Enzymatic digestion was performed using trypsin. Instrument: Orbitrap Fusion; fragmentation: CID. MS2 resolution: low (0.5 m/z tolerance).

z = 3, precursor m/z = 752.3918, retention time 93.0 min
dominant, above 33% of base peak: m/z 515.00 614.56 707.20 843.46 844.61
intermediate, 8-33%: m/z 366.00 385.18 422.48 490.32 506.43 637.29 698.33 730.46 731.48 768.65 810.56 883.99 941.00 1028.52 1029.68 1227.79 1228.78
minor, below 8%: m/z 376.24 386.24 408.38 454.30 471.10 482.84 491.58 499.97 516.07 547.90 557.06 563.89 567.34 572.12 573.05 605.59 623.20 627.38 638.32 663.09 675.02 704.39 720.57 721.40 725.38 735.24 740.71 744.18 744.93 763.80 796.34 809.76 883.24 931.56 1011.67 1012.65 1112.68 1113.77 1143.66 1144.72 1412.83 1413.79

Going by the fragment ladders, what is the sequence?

Precursor m/z 752.3918, charge 3+, neutral mass 2254.154 Da.

y ions read from the C-terminal end; the starting point is water plus a proton (19.018):
y1 376.24: +357.22 = K(+229.16)
y2 490.32: +114.08 = N
y3 637.29: +146.97 = a gap consistent with F, or M(+15.99)
y4 768.65: +131.36 = M
y6 1028.52: +259.87 = a gap (could be E + M, or F + L/I, or L/I + M(+15.99), or P + Y, in either order)
y7 1143.66: +115.14 = D
y 1412.83: +269.17 = a gap (could be L/I + R, in either order)
The whole peptide (MH+) lies 842.33 above the last y ion, matching unidentified residues

Stepping through the b ions from the N-terminus, beginning from a proton (1.007):
b2 454.30: +453.29 = a gap (could be H + S, after taking off the terminal +229.16, in either order)
b3 567.34: +113.04 = L/I
b4 730.46: +163.12 = Y
b5 843.46: +113.00 = L/I
b7 1011.67: +168.21 = a gap (could be A + P, in either order)
b8 1112.68: +101.01 = T
b9 1227.79: +115.11 = D

From these steps alone: <gap 453.29>LYL<gap 168.21>TD<gap 259.87>M<gap 146.97>NK[+229.1629]. L = Leu or Ile.

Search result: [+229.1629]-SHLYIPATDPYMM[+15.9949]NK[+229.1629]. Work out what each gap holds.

- [+229.1629]-SH: calculated 453.254, observed 453.29
- PA: calculated 168.090, observed 168.21
- PY: calculated 260.116, observed 259.87
- M[+15.9949]: calculated 147.035, observed 146.97
The peptide's calculated mass is 2254.153 Da.

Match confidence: very high
Matched peaks: 707.20 -> y10++; 515.00 -> y6++; 843.46 -> b5+; 614.56 -> b9++; 844.61 -> b5+ M+1; 1028.52 -> y6+; 730.46 -> b4+; 698.33 -> y10-NH3++ or y10-H2O++; 1227.79 -> b9+; 1228.78 -> b9+ M+1; 637.29 -> y3+; 385.18 -> y4++; 422.48 -> b5++; 768.65 -> y4+; 506.43 -> b7++; 490.32 -> y2+; 366.00 -> b4++; 663.09 -> b10++; 638.32 -> y3+ M+1; 1011.67 -> b7+; 557.06 -> b8++; 376.24 -> y1+; 567.34 -> b3+; 1143.66 -> y7+; 1413.79 -> y10+ M+1; 1412.83 -> y10+; 1144.72 -> y7+ M+1; 1012.65 -> b7+ M+1; 1112.68 -> b8+; 454.30 -> b2+